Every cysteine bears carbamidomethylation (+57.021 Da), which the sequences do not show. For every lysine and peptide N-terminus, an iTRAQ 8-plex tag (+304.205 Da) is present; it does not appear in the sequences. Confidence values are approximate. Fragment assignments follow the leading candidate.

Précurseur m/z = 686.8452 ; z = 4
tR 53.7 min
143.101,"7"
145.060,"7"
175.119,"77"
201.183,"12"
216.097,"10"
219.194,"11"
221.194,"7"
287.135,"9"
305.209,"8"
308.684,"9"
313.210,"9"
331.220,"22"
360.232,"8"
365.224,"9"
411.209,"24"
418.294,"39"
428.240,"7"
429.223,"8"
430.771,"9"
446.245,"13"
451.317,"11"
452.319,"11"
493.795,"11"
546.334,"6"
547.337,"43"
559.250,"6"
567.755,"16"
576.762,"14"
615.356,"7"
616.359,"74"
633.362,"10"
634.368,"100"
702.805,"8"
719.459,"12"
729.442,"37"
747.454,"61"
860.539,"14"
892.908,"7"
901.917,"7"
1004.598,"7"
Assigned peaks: 175.119 (y(1) +R), 331.220 (y(2) +R), 446.245 (y(3) +D), 576.762 (y(9)++), 418.294 (b(1) +L), 547.337 (b(2) +E), 634.368 (b(3) +S), 747.454 (b(4) +I), 860.539 (b(5) +I), 1004.598 (b(7) +SG), 313.210 (y(2)-H2O), 428.240 (y(3)-H2O), 429.223 (y(3)-NH3), 567.755 (y(9)-H2O++), 616.359 (b(3)-H2O), 729.442 (b(4)-H2O), 719.459 (a(4)), 145.060 (int SG), 216.097 (int SGA), 287.135 (int SGAA), 305.209 (whole tag)
Likeliest peptide: LESIISGAALM[+15.9949]ADSSCTRDDRR (confidence 90%)
Calculated mass: 2743.3536 Da
Mass error: -0.7 ppm
Explained intensity: 77%
Cleavages seen: 10 of 21
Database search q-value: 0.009
Order taken from the database: S6-G7, A8-D13, S14-D19

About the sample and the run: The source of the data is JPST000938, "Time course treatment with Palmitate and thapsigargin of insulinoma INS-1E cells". This one is from Rattus rattus. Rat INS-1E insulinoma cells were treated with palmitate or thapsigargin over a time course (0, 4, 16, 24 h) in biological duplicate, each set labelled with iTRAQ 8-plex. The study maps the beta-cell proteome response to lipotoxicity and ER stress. Conditions of this sample: material: INS-1E insulinoma cells; strain: INS-1E. Protease: trypsin. Mass spectrometer LTQ Orbitrap Velos, fragmentation HCD.